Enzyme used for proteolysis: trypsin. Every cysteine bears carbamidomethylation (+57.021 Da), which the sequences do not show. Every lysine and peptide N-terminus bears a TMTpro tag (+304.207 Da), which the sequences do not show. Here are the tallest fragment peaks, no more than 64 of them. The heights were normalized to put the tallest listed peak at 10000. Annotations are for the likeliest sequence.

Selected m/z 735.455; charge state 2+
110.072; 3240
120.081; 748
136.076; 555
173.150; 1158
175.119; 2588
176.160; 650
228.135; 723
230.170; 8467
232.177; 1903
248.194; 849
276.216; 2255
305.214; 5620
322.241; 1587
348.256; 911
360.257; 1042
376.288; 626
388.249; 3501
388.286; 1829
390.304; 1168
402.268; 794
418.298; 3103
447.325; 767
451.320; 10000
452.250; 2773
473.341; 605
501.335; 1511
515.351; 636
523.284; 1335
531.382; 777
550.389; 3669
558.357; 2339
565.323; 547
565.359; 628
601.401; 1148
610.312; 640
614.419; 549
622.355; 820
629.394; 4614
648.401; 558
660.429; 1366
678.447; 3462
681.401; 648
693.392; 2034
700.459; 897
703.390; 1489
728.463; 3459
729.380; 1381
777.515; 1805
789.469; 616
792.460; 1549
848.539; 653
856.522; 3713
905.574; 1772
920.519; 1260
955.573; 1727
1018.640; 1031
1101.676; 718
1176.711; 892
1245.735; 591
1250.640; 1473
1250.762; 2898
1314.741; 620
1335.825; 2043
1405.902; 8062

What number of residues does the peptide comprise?
Number of residues: 8.

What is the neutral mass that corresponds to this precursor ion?
1468.895 Da = 2 × (m/z − 1.00728).

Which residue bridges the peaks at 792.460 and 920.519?
They sit 128.059 apart, and that matches glutamine (Q) (residue mass 128.059).

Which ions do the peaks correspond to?
m/z 228.135: int. GAV
m/z 305.214: intact tag
m/z 451.320: y1
m/z 452.250: b1
m/z 501.335: b2-CH4SO
m/z 550.389: y2
m/z 558.357: b3-CH4SO
m/z 622.355: b3
m/z 629.394: b4-CH4SO
m/z 678.447: y3
m/z 693.392: b4
m/z 728.463: b5-CH4SO
m/z 777.515: y4
m/z 792.460: b5
m/z 856.522: b6-CH4SO
m/z 905.574: y6
m/z 920.519: b6

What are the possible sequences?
{"M(+15.99)LGAVQVK": "99%"}

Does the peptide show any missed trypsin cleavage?
No site was missed.

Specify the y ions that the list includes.
y1, y2, y3, y4 and y6.

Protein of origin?
Syntaxin-binding protein 6 (STXBP6, Q8NFX7), residues 19 to 26.